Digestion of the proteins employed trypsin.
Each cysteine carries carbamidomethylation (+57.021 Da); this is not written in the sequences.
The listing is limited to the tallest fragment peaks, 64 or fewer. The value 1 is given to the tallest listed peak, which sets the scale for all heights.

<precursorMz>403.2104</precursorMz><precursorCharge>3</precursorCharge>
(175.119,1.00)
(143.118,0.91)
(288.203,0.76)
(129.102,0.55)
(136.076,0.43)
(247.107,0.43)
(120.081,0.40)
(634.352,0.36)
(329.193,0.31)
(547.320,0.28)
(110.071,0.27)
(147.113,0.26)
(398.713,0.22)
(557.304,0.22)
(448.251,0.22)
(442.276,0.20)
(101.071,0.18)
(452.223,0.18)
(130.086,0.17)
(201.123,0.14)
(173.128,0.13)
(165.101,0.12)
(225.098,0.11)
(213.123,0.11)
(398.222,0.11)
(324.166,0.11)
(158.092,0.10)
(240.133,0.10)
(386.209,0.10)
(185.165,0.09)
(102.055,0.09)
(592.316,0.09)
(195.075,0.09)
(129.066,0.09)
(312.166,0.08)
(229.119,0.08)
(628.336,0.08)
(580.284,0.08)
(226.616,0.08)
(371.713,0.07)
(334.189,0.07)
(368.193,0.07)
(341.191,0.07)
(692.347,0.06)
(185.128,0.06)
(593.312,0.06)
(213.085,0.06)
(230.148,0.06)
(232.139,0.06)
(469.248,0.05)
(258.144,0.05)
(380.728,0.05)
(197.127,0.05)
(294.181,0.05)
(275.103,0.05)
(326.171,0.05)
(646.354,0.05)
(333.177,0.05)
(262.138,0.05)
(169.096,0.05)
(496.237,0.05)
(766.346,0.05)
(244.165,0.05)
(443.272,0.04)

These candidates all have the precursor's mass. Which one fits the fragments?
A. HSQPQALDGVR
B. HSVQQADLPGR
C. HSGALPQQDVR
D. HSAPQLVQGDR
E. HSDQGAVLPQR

Option B. Count the b and y ions that match: 2 for A, 13 for B, 2 for C, 2 for D and 2 for E.

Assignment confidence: 0.99
Fragment annotation: 175.119 is y1, 329.193 is y3, 110.071 is imm H, 557.304 is y5, 442.276 is y4, 101.071 is imm Q, 452.223 is b4, 165.101 is y3^2+, 225.098 is b2, 324.166 is b3, 158.092 is y1-NH3, 312.166 is y3-NH3, 628.336 is y6, 580.284 is b5, 226.616 is b4^2+, 232.139 is y2, 326.171 is internal-DLP, 766.346 is b7